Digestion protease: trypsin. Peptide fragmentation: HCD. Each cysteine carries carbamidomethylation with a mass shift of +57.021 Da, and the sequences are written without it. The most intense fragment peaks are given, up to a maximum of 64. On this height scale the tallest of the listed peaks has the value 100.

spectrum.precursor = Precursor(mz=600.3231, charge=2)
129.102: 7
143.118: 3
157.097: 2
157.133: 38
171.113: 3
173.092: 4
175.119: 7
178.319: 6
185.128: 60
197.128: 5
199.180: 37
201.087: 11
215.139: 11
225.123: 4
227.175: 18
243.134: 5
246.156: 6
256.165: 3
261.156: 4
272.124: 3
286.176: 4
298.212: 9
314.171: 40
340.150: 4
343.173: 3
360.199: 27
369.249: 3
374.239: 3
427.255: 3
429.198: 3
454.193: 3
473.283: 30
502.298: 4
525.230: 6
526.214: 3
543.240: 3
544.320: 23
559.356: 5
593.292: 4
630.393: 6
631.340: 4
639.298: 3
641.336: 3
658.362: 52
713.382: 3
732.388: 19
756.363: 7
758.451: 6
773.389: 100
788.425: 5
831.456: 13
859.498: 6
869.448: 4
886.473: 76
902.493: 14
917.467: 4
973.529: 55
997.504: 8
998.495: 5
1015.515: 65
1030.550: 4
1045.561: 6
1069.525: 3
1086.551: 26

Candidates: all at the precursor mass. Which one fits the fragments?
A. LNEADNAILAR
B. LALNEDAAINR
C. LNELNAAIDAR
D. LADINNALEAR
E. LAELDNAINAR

Select E (LAELDNAINAR). How many b and y ions does each candidate match? 4 for A, 7 for B, 3 for C, 6 for D and 13 for E.

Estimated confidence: very strong, 99%
Assignments: 773.389 = y7; 886.473 = y8; 1015.515 = y9; 185.128 = b2; 658.362 = y6; 314.171 = b3; 157.133 = a2; 473.283 = y4; 360.199 = y3; 1086.551 = y10; 544.320 = y5; 201.087 = internal AE; 215.139 = internal EL-CO; 997.504 = y9-H2O; 175.119 = y1; 756.363 = y7-NH3; 246.156 = y2; 998.495 = y9-NH3; 243.134 = internal EL; 869.448 = y8-NH3; 286.176 = a3; 173.092 = internal AE-CO; 225.123 = internal EL-H2O; 343.173 = y3-NH3; 429.198 = internal AELD; 427.255 = b4; 641.336 = y6-NH3; 1069.525 = y10-NH3; 639.298 = b6-NH3
Looks chimeric with: IIAAVTEQLNK (2+, m/z 600.35): 227.175 = b2; 261.156 = y2; 298.212 = b3; 369.249 = b4; 374.239 = y3; 502.298 = y4; 631.340 = y5; 732.388 = y6; 831.456 = y7; 902.493 = y8; 973.529 = y9